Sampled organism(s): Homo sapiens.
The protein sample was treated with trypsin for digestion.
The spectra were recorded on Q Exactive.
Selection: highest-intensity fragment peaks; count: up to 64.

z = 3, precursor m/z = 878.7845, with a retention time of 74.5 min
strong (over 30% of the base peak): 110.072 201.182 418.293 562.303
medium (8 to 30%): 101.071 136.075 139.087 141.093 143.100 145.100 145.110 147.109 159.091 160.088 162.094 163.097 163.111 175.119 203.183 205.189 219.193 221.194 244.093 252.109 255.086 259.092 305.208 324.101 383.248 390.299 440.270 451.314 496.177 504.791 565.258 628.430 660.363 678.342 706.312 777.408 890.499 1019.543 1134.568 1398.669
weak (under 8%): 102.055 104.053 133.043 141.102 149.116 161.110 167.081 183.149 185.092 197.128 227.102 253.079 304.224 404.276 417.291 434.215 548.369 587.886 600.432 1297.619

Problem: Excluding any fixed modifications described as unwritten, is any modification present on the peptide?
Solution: Yes, modified as follows: an iTRAQ 8-plex tag on the N-terminus.

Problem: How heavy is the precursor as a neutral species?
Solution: Neutral mass = 3 × (m/z − 1.00728) = 2633.332 Da.

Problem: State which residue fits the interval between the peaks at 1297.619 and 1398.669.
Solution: Observed difference: 101.050. Matching residue: threonine (T). Residue mass: 101.048.

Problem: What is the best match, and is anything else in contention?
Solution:
#1 [iTRAQ8plex]-IPIHNEDITYDELVLMMQR, 99%

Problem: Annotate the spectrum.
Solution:
175.119,y1+
434.215,y3+
565.258,y4+
678.342,y5+
777.408,y6+
890.499,y7+
1019.543,y8+
1134.568,y9+
1297.619,y10+
1398.669,y11+
418.293,b1+
628.430,b3+
383.248,b4++
440.270,b5++
504.791,b6++
562.303,b7++
660.363,b9-H2O++
390.299,a1+
600.432,a3+
244.093,internal-NE
252.109,internal-HN
496.177,internal-HNED
706.312,internal-PIHNED
101.071,imm(Q)
102.055,imm(E)
104.053,imm(M)
110.072,imm(H)
136.075,imm(Y)

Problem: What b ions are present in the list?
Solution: b1, b3, b4, b5, b6 and b7.

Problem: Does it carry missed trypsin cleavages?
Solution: No missed sites.